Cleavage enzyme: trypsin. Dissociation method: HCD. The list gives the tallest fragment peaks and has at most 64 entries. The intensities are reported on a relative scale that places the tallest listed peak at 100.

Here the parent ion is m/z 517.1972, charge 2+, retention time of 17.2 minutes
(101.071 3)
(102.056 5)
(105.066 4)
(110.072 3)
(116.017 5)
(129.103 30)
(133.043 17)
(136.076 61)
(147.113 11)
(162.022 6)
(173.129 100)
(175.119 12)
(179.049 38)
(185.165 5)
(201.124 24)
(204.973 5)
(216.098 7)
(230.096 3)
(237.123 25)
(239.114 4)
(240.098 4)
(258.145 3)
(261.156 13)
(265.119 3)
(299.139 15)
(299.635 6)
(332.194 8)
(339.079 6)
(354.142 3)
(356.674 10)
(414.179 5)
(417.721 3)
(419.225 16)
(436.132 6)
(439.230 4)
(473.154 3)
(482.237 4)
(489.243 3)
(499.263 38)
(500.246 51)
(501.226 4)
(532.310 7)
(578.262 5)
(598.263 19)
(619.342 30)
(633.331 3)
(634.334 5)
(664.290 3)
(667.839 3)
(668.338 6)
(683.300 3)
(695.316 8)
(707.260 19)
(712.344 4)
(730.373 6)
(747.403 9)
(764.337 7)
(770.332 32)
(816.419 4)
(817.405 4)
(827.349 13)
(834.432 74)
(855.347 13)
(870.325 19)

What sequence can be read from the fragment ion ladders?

The precursor is at m/z 517.1972, its charge is 2+, and its neutral mass is 1032.380 Da.

The y series goes from the C-terminus, and its starting value is water plus a proton (19.018):
y1 179.049: +160.031 = C(+57.02)
y2 339.079: +160.030 = C(+57.02)
y3 436.132: +97.053 = P
y5 707.260: +271.128 = a gap that fits D + R (order open)
y6 870.325: +163.065 = Y
Last y ion to MH+: 163.06 = Y

b ladder, starting at 1.007 for a proton, read from the N-terminus:
b? 598.263: +597.256 = residues left unassigned
b? 695.316: +97.053 = P
b? 855.347: +160.031 = C(+57.02)
MH+ less water exceeds the last b ion by 160.03, corresponding to C(+57.02)

The steps fix YY[271.128 Da]PC[Carbamidomethyl]C[Carbamidomethyl], where a mass stands for residues that they leave open.

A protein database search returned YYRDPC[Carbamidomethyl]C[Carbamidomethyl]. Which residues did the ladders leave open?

The gap of 271.128 is RD, calculated 271.128.
The whole peptide comes to 1032.379 Da, against 1032.380 measured.

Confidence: fairly high, 95%
Peak annotations:
mz,ion
179.049,y1
339.079,y2
436.132,y3
707.260,y5
870.325,y6
598.263,b4
299.635,b4²⁺
695.316,b5
855.347,b6
299.139,a2
827.349,a6
133.043,imm(C(cam))
136.076,imm(Y)